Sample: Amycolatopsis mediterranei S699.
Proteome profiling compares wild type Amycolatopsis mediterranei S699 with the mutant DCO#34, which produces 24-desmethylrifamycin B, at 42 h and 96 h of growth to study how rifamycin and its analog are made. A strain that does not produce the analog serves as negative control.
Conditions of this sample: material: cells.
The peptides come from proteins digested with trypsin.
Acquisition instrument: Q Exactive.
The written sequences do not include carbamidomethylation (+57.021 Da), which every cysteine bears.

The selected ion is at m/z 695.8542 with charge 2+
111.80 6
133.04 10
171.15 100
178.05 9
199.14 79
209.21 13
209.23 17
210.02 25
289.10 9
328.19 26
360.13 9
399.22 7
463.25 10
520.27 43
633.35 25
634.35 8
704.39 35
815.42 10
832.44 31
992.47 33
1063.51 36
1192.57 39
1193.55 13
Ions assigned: imm C(cam) (133.04); a(2) (171.15); b(2) (199.14); internal-CQ (289.10); b(3) (328.19); internal-ACQ (360.13); b(4) (399.22); y(5) (463.25); y(6) (520.27); y(7) (633.35); y(8) (704.39); y(9)-NH3 (815.42); y(9) (832.44); y(10) (992.47); y(11) (1063.51); y(12) (1192.57)
Peptide: VVEACQALGSAGTK
Estimated probability: 0.99
Other possibilities: none
Mods: only the fixed ones
Elemental formula: C57H99N17O21S
Mass error: +1.2 ppm
Intensity explained: 85%
Measured neutral mass: 1389.694 Da
Stretches of unproven order: S10-K14